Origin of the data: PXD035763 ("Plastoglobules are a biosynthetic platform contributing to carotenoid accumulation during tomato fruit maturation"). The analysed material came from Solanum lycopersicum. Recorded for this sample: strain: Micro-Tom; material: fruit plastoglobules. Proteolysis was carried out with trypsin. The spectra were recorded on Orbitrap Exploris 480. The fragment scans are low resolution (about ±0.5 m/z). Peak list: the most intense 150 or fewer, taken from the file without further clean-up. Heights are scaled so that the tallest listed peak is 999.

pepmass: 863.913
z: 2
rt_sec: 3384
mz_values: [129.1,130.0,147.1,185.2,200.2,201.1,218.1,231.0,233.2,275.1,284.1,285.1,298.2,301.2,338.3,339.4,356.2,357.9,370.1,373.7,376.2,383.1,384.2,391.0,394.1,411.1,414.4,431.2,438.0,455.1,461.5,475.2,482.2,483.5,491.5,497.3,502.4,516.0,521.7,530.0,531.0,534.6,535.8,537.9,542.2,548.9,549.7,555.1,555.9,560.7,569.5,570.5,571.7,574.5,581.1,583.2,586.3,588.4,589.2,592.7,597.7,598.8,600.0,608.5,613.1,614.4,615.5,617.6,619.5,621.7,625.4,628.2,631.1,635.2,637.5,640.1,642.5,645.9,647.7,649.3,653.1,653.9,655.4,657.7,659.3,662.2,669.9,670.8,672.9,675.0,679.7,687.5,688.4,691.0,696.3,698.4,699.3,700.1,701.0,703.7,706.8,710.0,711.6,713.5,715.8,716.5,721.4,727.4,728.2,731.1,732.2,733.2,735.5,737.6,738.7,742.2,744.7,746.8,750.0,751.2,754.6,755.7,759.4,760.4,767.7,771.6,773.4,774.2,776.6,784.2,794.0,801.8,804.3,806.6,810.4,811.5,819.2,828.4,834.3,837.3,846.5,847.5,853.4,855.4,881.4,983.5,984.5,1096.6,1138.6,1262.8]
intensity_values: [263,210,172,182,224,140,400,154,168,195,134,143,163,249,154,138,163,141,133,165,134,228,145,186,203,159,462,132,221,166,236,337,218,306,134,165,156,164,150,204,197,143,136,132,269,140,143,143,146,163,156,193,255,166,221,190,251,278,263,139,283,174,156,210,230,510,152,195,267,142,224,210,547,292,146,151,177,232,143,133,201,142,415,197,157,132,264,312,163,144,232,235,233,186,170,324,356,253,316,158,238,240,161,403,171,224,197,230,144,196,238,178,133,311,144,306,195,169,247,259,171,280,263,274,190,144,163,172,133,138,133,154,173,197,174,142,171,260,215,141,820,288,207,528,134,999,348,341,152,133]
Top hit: AGDC(cam)NLIHSGAGENLAK (99%)
PTMs: carbamidomethylation on C4
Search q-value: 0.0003
Stretches of unproven order: A1-D3, C4-L6, G10-G12, E13-L15
Explained peaks:
| m/z | ion |
|---|---|
| 129.1 | b2 or y1-H2O |
| 147.1 | y1 |
| 218.1 | y2 |
| 376.2 | a4 |
| 574.5 | y5 |
| 631.1 | b6 or y6 |
| 727.4 | b7-NH3 |
| 742.2 | y14++ |
| 759.4 | y8 |
| 846.5 | y9 |
| 847.5 | y9 M+1 |
| 881.4 | b8 |
| 983.5 | y10 |
| 984.5 | y10 M+1 |
| 1096.6 | y11 |